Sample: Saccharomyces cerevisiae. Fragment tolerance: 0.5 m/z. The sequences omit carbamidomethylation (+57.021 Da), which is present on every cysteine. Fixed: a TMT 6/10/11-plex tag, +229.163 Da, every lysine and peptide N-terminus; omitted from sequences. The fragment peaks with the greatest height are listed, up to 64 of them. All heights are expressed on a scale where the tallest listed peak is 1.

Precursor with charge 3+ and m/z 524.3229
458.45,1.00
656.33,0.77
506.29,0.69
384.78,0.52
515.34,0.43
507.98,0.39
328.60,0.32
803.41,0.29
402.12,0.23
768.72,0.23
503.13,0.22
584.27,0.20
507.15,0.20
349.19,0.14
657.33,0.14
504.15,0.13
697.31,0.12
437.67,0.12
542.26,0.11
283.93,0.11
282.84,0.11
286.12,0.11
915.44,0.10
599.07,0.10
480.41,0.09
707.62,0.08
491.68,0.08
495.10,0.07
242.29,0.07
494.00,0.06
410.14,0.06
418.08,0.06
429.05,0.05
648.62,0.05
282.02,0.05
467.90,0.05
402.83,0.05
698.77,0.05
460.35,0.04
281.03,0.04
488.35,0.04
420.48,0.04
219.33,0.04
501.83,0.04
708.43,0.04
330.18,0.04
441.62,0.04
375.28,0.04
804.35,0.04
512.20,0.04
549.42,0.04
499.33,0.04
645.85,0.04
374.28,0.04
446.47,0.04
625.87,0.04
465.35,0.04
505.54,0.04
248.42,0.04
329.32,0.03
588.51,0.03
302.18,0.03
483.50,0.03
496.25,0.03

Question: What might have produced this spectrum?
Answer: LLQLAM(ox)PIAVTR
Posterior probability: 99%
Other candidates: none close

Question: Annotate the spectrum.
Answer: 328.60 -> y_6^2+ | 349.19 -> b_4^2+ | 375.28 -> y_3 | 384.78 -> b_5^2+ | 402.12 -> y_7^2+ | 437.67 -> y_8^2+ | 458.45 -> b_6^2+ | 542.26 -> y_5-NH3 | 584.27 -> b_3 | 599.07 -> b_9^2+ | 656.33 -> y_6 | 657.33 -> y_6 M+1 | 697.31 -> b_4 | 803.41 -> y_7 | 804.35 -> y_7 M+1 | 915.44 -> b_6

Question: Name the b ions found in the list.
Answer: b3, b4, b5, b6 and b9.

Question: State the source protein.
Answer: Protein LDB19 (LDB19, Q12502), residues 257 to 268.